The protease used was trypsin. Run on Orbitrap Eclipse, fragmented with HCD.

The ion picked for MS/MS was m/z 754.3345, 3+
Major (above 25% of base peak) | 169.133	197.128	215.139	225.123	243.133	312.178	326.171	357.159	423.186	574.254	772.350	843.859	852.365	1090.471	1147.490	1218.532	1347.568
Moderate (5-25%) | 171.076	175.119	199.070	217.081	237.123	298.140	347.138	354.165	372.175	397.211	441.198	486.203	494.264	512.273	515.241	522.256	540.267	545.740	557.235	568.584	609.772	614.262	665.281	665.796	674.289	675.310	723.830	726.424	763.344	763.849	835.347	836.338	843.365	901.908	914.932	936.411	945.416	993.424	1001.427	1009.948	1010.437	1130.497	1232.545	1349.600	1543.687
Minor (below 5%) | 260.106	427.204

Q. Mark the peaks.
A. 169.133: int PV-CO | 175.119: y1 | 197.128: int PV | 199.070: int ES-H2O | 215.139: a2 | 217.081: int ES | 225.123: b2-H2O | 243.133: b2 | 260.106: int VC(+57.02) | 312.178: y2 | 326.171: int PVE | 347.138: int SVC(+57.02) | 354.165: b3-H2O | 357.159: int VC(+57.02)P | 372.175: b3 | 397.211: int PVEA | 427.204: y3 | 441.198: b4-H2O | 486.203: int C(+57.02)PVE | 540.267: b5-H2O | 545.740: y9^2+ | 574.254: y10^2+ | 609.772: y11^2+ | 665.281: y12-H2O^2+ | 674.289: y12^2+ | 675.310: y5 | 723.830: y13^2+ | 763.344: y14-H2O^2+ | 763.849: y14-H2O^2+ M+1 | 772.350: y14^2+ | 835.347: y6 | 843.365: y15-H2O^2+ | 843.859: y15-NH3^2+ | 852.365: y15^2+ | 901.908: y16^2+ | 945.416: y17^2+ | 993.424: y8 | 1001.427: y18-NH3^2+ | 1009.948: y18^2+ | 1090.471: y9 | 1147.490: y10 | 1218.532: y11 | 1347.568: y12 | 1543.687: y14

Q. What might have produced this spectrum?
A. ELESVC(+57.02)PVEAGPGTC(+57.02)TFDHR
Match confidence: confident

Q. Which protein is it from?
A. 2',5'-phosphodiesterase 12 (Pde12, A0A8C2MTM5), residues 262 to 281; the same sequence is also encoded elsewhere (other genes: 2).